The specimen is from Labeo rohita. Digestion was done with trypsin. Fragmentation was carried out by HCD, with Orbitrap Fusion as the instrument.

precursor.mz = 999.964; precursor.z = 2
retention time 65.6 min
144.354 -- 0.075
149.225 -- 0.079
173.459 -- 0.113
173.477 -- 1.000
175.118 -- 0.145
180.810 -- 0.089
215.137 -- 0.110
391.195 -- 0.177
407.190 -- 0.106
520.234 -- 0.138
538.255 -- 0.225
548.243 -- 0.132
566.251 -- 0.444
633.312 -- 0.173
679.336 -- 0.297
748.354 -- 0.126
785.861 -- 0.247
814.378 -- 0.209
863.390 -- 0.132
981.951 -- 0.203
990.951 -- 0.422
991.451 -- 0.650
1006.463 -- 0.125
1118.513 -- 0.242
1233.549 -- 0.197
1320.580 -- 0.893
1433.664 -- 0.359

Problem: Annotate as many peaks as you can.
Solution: 1320.580 -> y11, 991.451 -> parent-NH3++, 566.251 -> b5, 990.951 -> parent-H2O++, 1433.664 -> y12, 679.336 -> b6, 785.861 -> y13++, 1118.513 -> y9, 538.255 -> a5, 814.378 -> y14++, 1233.549 -> y10, 391.195 -> y3, 633.312 -> y5, 175.118 -> y1, 520.234 -> y4, 863.390 -> b8-H2O, 548.243 -> b5-H2O, 748.354 -> y6, 215.137 -> a2

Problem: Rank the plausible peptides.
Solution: ELEGHISDLQEDLESER
Certainty: very strong, 99%
Could also be: nothing close

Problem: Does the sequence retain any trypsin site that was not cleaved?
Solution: None were missed.

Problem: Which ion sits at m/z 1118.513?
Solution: For m/z 1118.513, the assignment is y9: the last 9 residues (LQEDLESER), charge 1+.

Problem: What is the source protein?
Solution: Myosin-11-like isoform X1 (ROHU_015601, A0A498NNZ3), residues 991 to 1007.